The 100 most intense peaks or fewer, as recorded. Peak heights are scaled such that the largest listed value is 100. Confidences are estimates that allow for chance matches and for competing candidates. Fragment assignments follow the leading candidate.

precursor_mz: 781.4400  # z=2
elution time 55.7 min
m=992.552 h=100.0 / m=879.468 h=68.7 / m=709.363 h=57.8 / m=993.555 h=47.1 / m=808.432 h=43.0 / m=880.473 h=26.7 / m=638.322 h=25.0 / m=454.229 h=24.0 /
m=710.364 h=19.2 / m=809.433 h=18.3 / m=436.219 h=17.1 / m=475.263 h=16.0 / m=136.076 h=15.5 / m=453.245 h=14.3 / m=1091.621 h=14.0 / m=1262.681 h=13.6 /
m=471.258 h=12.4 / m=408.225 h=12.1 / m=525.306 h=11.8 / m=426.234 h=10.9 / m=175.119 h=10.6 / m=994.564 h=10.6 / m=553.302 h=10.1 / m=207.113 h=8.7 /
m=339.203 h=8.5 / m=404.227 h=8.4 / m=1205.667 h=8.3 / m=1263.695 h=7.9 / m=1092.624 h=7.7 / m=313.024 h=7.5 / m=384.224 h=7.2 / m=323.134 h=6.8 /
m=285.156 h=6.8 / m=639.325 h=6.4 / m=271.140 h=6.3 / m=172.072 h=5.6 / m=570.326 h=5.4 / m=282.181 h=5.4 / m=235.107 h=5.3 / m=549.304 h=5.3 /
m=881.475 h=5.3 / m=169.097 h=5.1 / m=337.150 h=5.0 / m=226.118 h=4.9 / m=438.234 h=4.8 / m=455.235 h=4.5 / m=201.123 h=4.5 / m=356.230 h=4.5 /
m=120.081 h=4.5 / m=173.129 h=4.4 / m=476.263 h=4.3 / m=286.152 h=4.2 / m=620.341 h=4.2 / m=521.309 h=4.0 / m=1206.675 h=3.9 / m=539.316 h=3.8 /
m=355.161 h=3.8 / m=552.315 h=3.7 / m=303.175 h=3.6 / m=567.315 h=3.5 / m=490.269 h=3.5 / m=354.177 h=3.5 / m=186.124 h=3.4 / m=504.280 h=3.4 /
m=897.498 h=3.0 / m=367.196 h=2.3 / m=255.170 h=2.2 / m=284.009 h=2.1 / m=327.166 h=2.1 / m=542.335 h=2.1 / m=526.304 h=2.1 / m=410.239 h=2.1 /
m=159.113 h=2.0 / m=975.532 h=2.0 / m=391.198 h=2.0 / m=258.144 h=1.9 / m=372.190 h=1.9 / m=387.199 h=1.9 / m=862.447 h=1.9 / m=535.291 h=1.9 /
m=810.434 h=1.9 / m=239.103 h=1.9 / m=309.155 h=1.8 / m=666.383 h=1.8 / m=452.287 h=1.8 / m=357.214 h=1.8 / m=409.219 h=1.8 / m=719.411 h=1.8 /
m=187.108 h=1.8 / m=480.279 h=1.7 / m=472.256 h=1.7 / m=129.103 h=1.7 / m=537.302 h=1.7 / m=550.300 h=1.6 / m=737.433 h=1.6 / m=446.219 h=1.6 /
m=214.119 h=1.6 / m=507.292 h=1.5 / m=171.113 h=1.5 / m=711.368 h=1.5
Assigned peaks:
m/z 136.08: immonium Y
m/z 159.11: a2+
m/z 169.10: b2-H2O+
m/z 171.11: LG internal
m/z 172.07: GN internal
m/z 173.13: SL-CO internal
m/z 175.12: y1+
m/z 186.12: NV-CO internal
m/z 187.11: b2+
m/z 201.12: SL internal
m/z 207.11: AY-CO internal
m/z 214.12: NV internal
m/z 235.11: AY internal
m/z 258.14: SLG internal
m/z 271.14: GNV internal
m/z 282.18: b3-H2O+
m/z 285.16: LGN internal
m/z 286.15: y2-NH3+
m/z 303.18: y2+
m/z 339.20: b4-H2O+
m/z 357.21: b4+
m/z 372.19: SLGN internal
m/z 384.22: LGNV internal
m/z 387.20: y3-NH3+
m/z 404.23: y3+
m/z 453.25: b5-H2O+
m/z 454.23: b5-NH3+
m/z 455.24: b5-NH3+ isotope
m/z 471.26: b5+
m/z 475.26: y4+
m/z 476.26: y4+ isotope
m/z 552.32: b6-H2O+
m/z 553.30: b6-NH3+
m/z 570.33: b6+
m/z 638.32: y5+
m/z 639.33: y5+ isotope
m/z 666.38: b7-NH3+
m/z 709.36: y6+
m/z 710.36: y6+ isotope
m/z 711.37: y6+ 2nd isotope
m/z 808.43: y7+
m/z 809.43: y7+ isotope
m/z 810.43: y7+ 2nd isotope
m/z 862.45: y8-NH3+
m/z 879.47: y8+
m/z 880.47: y8+ isotope
m/z 881.48: y8+ 2nd isotope
m/z 975.53: y9-NH3+
m/z 992.55: y9+
m/z 993.56: y9+ isotope
m/z 994.56: y9+ 2nd isotope
m/z 1091.62: y10+
m/z 1092.62: y10+ isotope
m/z 1205.67: y11+
m/z 1206.68: y11+ isotope
m/z 1262.68: y12+
Peptide call: VSLGNVLAVAYATQR
Match confidence: near certain, 99%
Modified residues: none
Monoisotopic mass: 1560.8624 Da
Precursor error: +2.0 ppm
Explained intensity: 80%
Protein: Dipeptidyl peptidase 3 (DPP3, Q9NY33)
Location: 407-421
Organism: Homo sapiens
Order not shown by the fragments: V1-S2

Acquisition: Sample from Homo sapiens. Fragment ions were generated by HCD.